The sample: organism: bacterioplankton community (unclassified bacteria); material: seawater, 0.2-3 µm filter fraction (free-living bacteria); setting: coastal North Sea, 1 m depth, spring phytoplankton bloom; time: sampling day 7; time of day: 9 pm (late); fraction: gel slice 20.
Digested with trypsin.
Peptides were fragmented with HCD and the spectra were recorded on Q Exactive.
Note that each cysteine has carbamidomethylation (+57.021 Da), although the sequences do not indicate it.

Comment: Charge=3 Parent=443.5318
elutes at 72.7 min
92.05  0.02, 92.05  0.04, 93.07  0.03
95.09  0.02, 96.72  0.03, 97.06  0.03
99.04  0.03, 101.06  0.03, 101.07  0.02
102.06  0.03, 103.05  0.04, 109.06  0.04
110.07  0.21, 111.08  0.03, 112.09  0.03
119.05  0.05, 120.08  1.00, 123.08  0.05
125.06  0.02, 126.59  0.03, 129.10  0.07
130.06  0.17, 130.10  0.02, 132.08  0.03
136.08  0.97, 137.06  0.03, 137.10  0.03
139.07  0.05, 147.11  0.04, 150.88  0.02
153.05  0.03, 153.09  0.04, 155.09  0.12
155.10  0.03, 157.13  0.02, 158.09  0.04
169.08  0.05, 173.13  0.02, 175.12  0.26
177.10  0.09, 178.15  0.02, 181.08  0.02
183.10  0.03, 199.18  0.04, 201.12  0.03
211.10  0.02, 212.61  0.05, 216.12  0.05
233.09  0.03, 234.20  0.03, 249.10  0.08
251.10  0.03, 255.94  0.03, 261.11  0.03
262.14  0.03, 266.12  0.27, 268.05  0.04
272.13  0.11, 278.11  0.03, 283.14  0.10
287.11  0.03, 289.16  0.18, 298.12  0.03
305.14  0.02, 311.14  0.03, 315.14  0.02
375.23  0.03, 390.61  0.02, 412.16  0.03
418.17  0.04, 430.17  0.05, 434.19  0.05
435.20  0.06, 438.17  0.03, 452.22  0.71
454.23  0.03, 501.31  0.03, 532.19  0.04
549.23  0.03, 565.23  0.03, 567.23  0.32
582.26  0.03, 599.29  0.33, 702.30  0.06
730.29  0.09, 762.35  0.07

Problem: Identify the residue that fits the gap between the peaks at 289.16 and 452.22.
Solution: The spacing comes out at 163.06. That corresponds to tyrosine (Y), residue mass 163.06.

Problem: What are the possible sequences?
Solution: HQWDYFYNR - almost certain, 99%

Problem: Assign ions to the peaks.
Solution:
175.12,y1
289.16,y2
452.22,y3
599.29,y4
762.35,y5
266.12,b2
567.23,b4
730.29,b5
158.09,y1-NH3
272.13,y2-NH3
435.20,y3-NH3
582.26,y4-NH3
249.10,b2-NH3
434.19,b3-H2O
702.30,a5
278.11,internal YN
283.14,internal YF-CO
311.14,internal YF
315.14,internal QW
430.17,internal QWD
101.07,Imm-Q
110.07,Imm-H
112.09,Imm-R-NH3
120.08,Imm-F
136.08,Imm-Y

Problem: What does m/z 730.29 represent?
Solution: The signal at m/z 730.29 is annotated b5: the first 5 residues (HQWDY), charge 1+.

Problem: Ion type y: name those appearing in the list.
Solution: y1, y2, y3, y4 and y5.